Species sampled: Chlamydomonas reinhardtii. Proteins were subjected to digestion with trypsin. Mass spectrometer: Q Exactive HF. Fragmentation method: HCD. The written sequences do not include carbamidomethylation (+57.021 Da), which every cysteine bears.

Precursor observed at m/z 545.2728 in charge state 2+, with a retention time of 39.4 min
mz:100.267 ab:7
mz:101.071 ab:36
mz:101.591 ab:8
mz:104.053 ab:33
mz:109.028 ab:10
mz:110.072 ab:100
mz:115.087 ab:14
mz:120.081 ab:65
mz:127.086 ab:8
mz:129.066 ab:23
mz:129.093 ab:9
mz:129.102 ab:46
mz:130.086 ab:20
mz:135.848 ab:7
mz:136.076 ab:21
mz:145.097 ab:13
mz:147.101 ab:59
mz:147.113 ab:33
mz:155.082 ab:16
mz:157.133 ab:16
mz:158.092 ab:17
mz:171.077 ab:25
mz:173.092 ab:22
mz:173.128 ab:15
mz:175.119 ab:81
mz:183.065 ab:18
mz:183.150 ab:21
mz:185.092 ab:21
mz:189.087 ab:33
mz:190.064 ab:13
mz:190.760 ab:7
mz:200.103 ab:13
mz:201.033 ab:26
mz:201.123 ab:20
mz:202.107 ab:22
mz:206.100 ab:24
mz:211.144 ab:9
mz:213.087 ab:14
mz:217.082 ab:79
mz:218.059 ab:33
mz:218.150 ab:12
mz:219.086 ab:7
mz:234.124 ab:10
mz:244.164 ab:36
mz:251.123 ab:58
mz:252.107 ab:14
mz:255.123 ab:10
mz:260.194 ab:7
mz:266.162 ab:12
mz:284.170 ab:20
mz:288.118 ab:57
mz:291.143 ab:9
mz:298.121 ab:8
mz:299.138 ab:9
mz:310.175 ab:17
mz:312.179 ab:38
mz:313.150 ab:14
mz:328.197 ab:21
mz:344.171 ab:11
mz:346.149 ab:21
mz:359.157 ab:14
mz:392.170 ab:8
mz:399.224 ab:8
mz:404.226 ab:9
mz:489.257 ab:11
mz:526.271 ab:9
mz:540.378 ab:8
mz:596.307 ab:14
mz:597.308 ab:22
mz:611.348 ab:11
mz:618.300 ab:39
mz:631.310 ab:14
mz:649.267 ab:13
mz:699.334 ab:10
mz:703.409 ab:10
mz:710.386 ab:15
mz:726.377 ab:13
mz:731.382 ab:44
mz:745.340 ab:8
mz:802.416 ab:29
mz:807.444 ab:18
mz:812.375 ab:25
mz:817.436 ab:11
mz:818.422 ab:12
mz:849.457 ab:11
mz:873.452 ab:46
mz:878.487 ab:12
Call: TDAAIEQWR
Match confidence: 99%
Mods: none; Chemical formula: C47H72N14O16; Calculated monoisotopic mass: 1088.5251 Da; Intensity explained: 26%; Bonds covered: 6 of 8; Protein: Uncharacterized protein (CHLRE_15g636600v5, A0A2K3CWI5); Protein positions: 2168-2176; Species: Chlamydomonas reinhardtii; Order taken from the database: T1-D2, Q7-W8
Labelled peaks:
- 101.07: imm Q
- 158.09: y_1-17
- 175.12: y_1
- 189.09: a_2
- 217.08: b_2
- 288.12: b_3
- 344.17: y_2-17
- 359.16: b_4
- 489.26: y_3
- 618.30: y_4
- 731.38: y_5
- 802.42: y_6
- 873.45: y_7